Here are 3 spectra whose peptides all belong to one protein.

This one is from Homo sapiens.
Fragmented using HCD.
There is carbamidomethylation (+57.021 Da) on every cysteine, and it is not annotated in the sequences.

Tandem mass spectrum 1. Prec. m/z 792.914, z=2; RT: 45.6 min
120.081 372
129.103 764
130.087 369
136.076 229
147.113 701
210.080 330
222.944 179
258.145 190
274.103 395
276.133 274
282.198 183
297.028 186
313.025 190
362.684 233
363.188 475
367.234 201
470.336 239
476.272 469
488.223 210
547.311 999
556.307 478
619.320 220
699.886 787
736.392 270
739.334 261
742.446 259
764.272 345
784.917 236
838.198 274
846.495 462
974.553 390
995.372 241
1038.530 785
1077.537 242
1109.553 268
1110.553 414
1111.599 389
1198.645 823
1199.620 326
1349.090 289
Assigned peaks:
| m/z | ion |
|---|---|
| 129.10 | y1-H2O |
| 130.09 | y1-NH3 |
| 147.11 | y1 |
| 258.15 | y2-H2O |
| 274.10 | b3 |
| 363.19 | y3 |
| 476.27 | y4 |
| 547.31 | y5 |
| 556.31 | y10^2+ |
| 699.89 | y13^2+ |
| 739.33 | b7 |
| 742.45 | y7-NH3 |
| 846.50 | y8 |
| 974.55 | y9 |
| 1038.53 | b10 |
| 1109.55 | b11 |
| 1111.60 | y10 |
| 1198.65 | y11 |
Proposed peptide: DASLSHQSLVALSEK, near certain

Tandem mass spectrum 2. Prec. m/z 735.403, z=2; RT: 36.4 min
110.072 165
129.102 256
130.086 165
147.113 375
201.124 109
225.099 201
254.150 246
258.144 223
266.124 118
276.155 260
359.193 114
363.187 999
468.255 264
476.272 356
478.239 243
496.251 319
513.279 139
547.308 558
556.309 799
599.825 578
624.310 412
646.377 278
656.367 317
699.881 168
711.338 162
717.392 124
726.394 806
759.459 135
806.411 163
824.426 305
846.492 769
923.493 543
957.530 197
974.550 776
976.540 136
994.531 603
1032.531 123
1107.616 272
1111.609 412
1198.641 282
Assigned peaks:
| m/z | ion |
|---|---|
| 110.07 | Imm-H |
| 129.10 | y1-H2O |
| 130.09 | y1-NH3 |
| 147.11 | y1 |
| 201.12 | internal SL |
| 225.10 | internal SH |
| 254.15 | b3-H2O |
| 258.14 | y2-H2O |
| 266.12 | internal HQ |
| 276.16 | y2 |
| 359.19 | b4 |
| 363.19 | y3 |
| 468.26 | a5 |
| 476.27 | y4 |
| 478.24 | b5-H2O |
| 496.25 | b5 |
| 547.31 | y5 |
| 556.31 | y10^2+ |
| 599.83 | y11^2+ |
| 624.31 | b6 |
| 646.38 | y6 |
| 656.37 | y12^2+ |
| 699.88 | y13^2+ |
| 711.34 | b7 |
| 726.39 | p-H2O^2+ |
| 759.46 | y7 |
| 806.41 | b8-H2O |
| 824.43 | b8 |
| 846.49 | y8 |
| 923.49 | b9 |
| 957.53 | y9-NH3 |
| 974.55 | y9 |
| 994.53 | b10 |
| 1107.62 | b11 |
| 1111.61 | y10 |
| 1198.64 | y11 |
Proposed peptide: ASLSHQSLVALSEK, near certain

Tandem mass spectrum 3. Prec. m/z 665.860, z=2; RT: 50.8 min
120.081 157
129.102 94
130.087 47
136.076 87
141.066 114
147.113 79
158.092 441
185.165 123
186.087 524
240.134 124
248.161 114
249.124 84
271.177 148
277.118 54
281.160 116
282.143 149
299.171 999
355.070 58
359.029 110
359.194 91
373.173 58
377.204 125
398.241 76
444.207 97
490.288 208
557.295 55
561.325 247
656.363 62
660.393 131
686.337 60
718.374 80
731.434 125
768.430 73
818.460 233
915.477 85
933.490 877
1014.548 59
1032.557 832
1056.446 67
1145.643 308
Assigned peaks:
| m/z | ion |
|---|---|
| 129.10 | y1-H2O |
| 130.09 | y1-NH3 |
| 147.11 | y1 |
| 158.09 | a2 |
| 186.09 | b2 |
| 248.16 | y2 |
| 271.18 | a3 |
| 281.16 | b3-H2O |
| 282.14 | b3-NH3 |
| 299.17 | b3 |
| 359.19 | y3-H2O |
| 373.17 | internal VDSA |
| 377.20 | y3 |
| 398.24 | b4 |
| 490.29 | y4 |
| 561.33 | y5 |
| 660.39 | y6 |
| 731.43 | y7 |
| 818.46 | y8 |
| 915.48 | y9-H2O |
| 933.49 | y9 |
| 1014.55 | y10-H2O |
| 1032.56 | y10 |
| 1145.64 | y11 |
Proposed peptide: NALVDSAVALETK, very likely

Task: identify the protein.
HAUS augmin-like complex subunit 1 (HAUS1, Q96CS2).

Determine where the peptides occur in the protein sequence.
NALVDSAVALETK (96-108), DASLSHQSLVALSEK (209-223), ASLSHQSLVALSEK (210-223).

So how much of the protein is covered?
10% of the sequence (28 out of 278 residues).